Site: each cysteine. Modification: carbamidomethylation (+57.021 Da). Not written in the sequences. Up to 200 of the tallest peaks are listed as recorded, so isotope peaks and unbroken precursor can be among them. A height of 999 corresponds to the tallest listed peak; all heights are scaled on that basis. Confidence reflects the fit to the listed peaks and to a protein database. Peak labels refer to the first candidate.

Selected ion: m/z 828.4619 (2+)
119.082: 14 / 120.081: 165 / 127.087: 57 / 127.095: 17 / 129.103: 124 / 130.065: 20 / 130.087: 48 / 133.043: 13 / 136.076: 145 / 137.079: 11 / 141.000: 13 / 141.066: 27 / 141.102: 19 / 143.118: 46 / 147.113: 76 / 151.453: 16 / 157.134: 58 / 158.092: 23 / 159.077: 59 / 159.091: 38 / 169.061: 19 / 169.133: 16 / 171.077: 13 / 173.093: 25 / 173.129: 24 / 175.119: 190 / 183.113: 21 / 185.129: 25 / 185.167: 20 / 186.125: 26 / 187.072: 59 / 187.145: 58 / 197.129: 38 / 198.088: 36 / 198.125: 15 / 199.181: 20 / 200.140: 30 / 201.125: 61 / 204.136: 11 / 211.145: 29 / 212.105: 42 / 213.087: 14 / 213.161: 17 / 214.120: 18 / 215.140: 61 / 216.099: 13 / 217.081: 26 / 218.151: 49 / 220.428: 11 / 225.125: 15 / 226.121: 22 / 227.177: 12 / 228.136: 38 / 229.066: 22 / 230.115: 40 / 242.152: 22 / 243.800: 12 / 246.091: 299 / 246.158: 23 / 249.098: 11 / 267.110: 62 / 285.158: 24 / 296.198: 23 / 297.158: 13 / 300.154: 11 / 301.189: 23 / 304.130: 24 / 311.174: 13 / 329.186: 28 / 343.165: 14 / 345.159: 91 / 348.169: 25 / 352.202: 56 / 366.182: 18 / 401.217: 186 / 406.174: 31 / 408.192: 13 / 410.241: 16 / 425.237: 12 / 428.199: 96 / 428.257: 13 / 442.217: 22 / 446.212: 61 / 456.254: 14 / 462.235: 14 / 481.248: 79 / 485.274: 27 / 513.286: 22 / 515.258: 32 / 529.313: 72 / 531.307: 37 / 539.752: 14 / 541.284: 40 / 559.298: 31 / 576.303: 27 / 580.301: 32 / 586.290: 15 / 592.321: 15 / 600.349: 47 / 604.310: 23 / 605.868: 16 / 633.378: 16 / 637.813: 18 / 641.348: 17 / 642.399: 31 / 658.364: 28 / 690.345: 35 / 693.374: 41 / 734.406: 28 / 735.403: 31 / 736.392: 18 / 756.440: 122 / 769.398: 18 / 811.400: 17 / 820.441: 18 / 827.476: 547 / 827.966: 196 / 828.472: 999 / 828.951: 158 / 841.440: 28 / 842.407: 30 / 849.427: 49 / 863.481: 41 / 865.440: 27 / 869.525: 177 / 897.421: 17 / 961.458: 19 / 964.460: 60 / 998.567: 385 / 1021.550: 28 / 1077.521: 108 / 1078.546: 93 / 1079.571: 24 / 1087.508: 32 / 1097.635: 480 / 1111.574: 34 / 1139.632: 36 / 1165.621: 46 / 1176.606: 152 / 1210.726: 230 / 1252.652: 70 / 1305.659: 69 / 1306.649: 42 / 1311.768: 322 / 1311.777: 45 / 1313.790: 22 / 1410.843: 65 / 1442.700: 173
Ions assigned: y(1) (175.12) | y(3) (401.22) | y(4) (529.31) | y(5) (642.40) | y(6) (756.44) | y(7) (869.53) | y(8) (998.57) | y(9) (1097.64) | y(10) (1210.73) | y(10)²⁺ (605.87) | y(11) (1311.77) | y(12) (1410.84) | b(2) (246.09) | b(3) (345.16) | b(4) (446.21) | b(5) (559.30) | b(6) (658.36) | y(1)-NH3 (158.09) | b(2)-NH3 (229.07) | b(4)-H2O (428.20) | b(5)-H2O (541.28) | b(7)-H2O (769.40) | internal VT-CO (173.13) | internal VT-H2O (183.11) | internal LV-CO (185.17) | internal NV-CO (186.13) | internal TL-CO (187.15) | internal TL-H2O (197.13) | internal IN-CO (200.14) | internal VT (201.13) | internal LV (213.16) | internal NV (214.12) | internal TL (215.14) | internal IN (228.14)
Peptide matches:
* MNVTLVEINIKPER - very strong
Modified residues: none
Chemical formula: C72H126N20O22S
Cleavages seen: 11 of 13
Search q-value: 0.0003
Precursor neutral mass: 1654.909 Da

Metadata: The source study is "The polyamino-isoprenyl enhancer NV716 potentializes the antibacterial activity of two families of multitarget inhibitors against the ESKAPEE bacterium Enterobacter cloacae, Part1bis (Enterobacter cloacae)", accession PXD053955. Sample source (organism): Enterobacter cloacae. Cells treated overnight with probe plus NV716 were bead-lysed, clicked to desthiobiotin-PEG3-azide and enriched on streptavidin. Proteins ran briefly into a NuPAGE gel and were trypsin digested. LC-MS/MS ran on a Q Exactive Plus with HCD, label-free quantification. Sample conditions: strain: ATCC 23355; material: cell lysate; extract: streptavidin enrichment of click-labelled proteins. Protein digestion was performed with trypsin. Instrument used: Q Exactive Plus. Where isotope peaks gave a fragment's charge, it was converted to its singly charged m/z.